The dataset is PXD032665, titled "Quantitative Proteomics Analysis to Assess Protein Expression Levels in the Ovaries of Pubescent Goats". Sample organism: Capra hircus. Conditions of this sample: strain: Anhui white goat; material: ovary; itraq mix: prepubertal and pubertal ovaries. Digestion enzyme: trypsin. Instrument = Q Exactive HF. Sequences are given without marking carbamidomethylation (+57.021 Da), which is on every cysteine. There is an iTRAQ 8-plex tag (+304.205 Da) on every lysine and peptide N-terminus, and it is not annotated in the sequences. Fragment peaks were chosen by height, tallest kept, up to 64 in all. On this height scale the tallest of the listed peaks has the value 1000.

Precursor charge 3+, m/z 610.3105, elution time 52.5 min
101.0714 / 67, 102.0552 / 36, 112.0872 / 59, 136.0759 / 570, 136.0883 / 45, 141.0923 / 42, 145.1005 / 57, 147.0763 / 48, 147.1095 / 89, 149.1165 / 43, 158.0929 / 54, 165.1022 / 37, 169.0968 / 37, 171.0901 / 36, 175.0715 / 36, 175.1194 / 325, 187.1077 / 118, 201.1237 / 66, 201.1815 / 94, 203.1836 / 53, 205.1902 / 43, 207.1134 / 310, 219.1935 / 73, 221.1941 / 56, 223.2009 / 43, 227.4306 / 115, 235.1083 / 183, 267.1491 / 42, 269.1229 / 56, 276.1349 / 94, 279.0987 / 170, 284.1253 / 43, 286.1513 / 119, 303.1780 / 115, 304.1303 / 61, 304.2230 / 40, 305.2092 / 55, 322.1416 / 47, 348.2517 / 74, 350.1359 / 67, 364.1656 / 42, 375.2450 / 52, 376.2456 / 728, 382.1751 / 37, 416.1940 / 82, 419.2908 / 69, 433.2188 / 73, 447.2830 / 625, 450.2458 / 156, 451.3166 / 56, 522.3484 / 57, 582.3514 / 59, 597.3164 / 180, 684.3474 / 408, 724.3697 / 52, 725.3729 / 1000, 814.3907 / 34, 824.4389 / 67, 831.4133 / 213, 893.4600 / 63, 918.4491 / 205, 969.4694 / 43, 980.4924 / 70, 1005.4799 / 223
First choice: AAYDVSSFSFFQR (99%)
Modified residues: only the fixed ones; Error: -0.1 ppm; Matched intensity: 82%; Backbone bonds with an ion: 11 of 12; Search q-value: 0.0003; From protein: Synaptobrevin homolog YKT6 (YKT6, A0A8C2NAQ9); Residues: 21-33
Matched peaks: y1 175.12, y2 303.18, y3 450.25, y4 597.32, y5 684.35, y6 831.41, y7 918.45, y8 1005.48, b1 376.25, b2 447.28, b4 725.37, b5 824.44, y1-NH3 158.09, y2-NH3 286.15, y3-NH3 433.22, y6-NH3 814.39, b6-H2O 893.46, b7-H2O 980.49, a1 348.25, a2 419.29, a3 582.35, int SS-CO 147.08, int VS-H2O 169.10, int SS 175.07, int VS 187.11, int AY-CO 207.11, int AY 235.11, int FQ 276.13, int YD 279.10, int SSF-H2O 304.13, int SSF 322.14, int AYD 350.14, int FSF-H2O 364.17, int FSF 382.18, imm Q 101.07, imm R-NH3 112.09, imm Y 136.08